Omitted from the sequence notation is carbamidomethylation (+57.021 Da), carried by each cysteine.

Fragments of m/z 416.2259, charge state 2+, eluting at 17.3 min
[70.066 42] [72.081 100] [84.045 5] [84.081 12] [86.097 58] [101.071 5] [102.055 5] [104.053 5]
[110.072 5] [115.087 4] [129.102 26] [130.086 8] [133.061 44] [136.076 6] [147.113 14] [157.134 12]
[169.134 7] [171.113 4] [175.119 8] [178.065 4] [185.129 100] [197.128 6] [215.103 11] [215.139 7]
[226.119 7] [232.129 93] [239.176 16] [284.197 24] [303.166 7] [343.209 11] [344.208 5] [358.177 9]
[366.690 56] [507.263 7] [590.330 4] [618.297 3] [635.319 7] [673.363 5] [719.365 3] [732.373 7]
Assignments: y(1) (147.113), y(5) (507.263), y(6) (635.319), y(7) (732.373), y(7) 2+ (366.690), b(2) (197.128), y(1)-H2O (129.102), y(1)-NH3 (130.086), y(6)-NH3 (618.297), y(7)-NH3 2+ (358.177), a(2) (169.134), imm P (70.066), imm V (72.081), imm Q-NH3 (84.045), imm K-NH3 (84.081), imm Q (101.071), imm M (104.053)
Peptide: VPQASAMK
Conf.: 0.99
Modifications: none
Calculated mass: 830.4320 Da
Error: +6.3 ppm
Explained intensity: 42%
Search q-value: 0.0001
From protein: Putative adenosylhomocysteinase 3 (Ahcyl2, Q68FL4)
Residues: 82-89
Organism: Mus musculus
Observed mass: 830.437 Da

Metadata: Biological source: Mus musculus. Sample conditions: material: brain tryptic digest; dose: 100 ng peptide injected. Peptides were generated by digestion with trypsin. Fragmentation was carried out by HCD, with Q Exactive as the instrument.